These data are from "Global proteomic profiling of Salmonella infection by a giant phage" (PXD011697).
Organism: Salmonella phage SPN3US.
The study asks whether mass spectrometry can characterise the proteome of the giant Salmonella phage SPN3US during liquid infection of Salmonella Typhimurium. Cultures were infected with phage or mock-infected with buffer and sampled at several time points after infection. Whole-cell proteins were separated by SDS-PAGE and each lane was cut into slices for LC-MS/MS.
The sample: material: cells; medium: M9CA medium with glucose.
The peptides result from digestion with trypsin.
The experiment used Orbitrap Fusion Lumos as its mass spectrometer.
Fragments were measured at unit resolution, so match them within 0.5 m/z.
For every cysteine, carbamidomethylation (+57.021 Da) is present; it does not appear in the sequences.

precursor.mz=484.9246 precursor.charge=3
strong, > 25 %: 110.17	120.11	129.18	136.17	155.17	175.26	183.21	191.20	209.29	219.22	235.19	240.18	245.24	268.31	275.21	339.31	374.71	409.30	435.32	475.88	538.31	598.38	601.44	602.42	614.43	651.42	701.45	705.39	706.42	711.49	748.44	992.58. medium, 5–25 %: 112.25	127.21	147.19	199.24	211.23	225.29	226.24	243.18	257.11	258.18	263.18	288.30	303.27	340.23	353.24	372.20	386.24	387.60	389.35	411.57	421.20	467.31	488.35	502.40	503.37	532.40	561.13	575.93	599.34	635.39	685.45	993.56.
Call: AFNKPFPLEAYR
How sure: 99%
Next best: nothing close
PTMs: none
Intensity explained: 35%
Source protein: Uncharacterized protein (SPN3US_0133, G5DEM6)
Position in protein: 69-80
Stretches of unproven order: A1-F2, P5-F6, A10-Y11
Fragment annotation: [(175.26, "y1"), (409.30, "y3"), (538.31, "y4"), (651.42, "y5"), (748.44, "y6"), (374.71, "y6^2+"), (992.58, "y8"), (561.13, "y9^2+"), (219.22, "b2"), (705.39, "b6"), (353.24, "b6^2+"), (191.20, "a2"), (120.11, "imm. F"), (136.17, "imm. Y"), (993.56, "y8 isotope")]